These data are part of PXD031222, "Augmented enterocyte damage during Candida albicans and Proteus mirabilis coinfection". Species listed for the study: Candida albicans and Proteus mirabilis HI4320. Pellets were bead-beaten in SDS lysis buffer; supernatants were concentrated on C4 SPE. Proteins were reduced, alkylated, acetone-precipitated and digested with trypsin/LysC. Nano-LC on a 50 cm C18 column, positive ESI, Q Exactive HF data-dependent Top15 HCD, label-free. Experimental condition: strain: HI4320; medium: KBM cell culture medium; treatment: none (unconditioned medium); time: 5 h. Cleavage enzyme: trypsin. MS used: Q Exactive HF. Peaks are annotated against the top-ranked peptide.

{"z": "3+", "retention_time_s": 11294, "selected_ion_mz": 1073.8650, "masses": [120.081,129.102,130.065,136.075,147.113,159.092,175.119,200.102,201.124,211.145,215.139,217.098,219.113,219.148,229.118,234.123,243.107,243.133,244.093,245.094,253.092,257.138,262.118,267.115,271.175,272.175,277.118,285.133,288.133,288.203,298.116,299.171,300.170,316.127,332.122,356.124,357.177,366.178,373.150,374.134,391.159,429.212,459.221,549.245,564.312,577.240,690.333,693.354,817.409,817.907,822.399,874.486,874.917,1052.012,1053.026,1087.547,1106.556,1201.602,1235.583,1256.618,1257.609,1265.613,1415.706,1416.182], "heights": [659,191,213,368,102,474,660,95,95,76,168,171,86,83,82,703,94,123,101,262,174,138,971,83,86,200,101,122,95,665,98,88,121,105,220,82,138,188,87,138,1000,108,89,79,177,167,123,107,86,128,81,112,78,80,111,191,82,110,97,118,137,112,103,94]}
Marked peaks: {"175.119": "y1 +R", "288.203": "y2 +L", "564.312": "y4 +FE", "693.354": "y5 +E", "822.399": "y6 +E", "1106.556": "y8 +QR", "1235.583": "y9 +E", "817.409": "y13++", "1052.012": "y17++", "1087.547": "y18++ +A", "1265.613": "y21++ +ENL", "262.118": "b2 +NF", "391.159": "b3 +E", "577.240": "b4 +W", "690.333": "b5 +L", "271.175": "y2-NH3", "1256.618": "y21-H2O++", "245.094": "b2-NH3", "373.150": "b3-H2O", "374.134": "b3-NH3", "234.123": "a2", "549.245": "a4", "201.124": "internal VE-CO", "215.139": "internal LE-CO", "229.118": "internal VE", "243.107": "internal NQ", "243.133": "internal LE", "244.093": "internal EN", "272.175": "internal WL-CO", "277.118": "internal FE", "288.133": "internal EW-CO", "298.116": "internal EW-H2O", "299.171": "internal NLA", "300.170": "internal WL", "316.127": "internal EW", "357.177": "internal LEN", "429.212": "internal EWL", "120.081": "immonium F", "159.092": "immonium W", "817.907": "y13++ isotope"}
Sequence: NFEWLENLANQLNGIVEEQREEFELR
Confidence in the match: near certain
Formula: C142H215N39O47
Share of listed intensity explained: 74%
Bonds covered: 14 of 25
Protein: HN-S family DNA-binding protein (PMIP26, B1VJ65)
Precursor neutral mass: 3218.573 Da